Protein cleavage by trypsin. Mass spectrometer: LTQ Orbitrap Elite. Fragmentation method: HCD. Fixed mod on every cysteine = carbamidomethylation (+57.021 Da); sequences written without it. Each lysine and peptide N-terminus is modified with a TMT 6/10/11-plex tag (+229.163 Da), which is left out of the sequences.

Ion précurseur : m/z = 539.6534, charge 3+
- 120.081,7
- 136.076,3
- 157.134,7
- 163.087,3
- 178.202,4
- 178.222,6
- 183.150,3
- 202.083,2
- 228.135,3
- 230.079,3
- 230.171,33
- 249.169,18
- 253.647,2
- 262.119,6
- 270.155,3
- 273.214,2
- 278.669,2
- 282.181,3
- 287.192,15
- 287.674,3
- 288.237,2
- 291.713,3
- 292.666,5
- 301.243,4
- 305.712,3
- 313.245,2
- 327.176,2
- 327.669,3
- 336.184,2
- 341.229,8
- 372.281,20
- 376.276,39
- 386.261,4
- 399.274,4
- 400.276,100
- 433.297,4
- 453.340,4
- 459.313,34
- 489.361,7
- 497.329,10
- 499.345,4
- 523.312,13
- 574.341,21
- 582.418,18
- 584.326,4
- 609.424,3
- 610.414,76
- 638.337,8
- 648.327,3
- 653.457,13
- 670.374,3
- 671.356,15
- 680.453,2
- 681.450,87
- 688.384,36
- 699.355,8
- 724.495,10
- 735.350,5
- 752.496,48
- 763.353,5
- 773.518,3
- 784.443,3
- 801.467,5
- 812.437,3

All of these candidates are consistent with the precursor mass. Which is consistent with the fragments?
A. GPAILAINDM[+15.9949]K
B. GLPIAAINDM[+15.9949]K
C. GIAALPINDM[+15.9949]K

Candidate B.

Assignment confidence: very strong
Interpreted peaks: internal ND-CO at 202.083, internal IN at 228.135, internal ND at 230.079, cleaved tag at 230.171, y2-NH3++ at 253.647, internal PIA at 282.181, b1 at 287.192, a2 at 372.281, y1 at 376.276, b2 at 400.276, y2-CH4SO at 459.313, b3 at 497.329, y2 at 523.312, y3-CH4SO at 574.341, a4 at 582.418, b4 at 610.414, y3 at 638.337, a5 at 653.457, b5 at 681.450, y4-CH4SO at 688.384, y4-NH3 at 735.350, y5-CH4SO at 801.467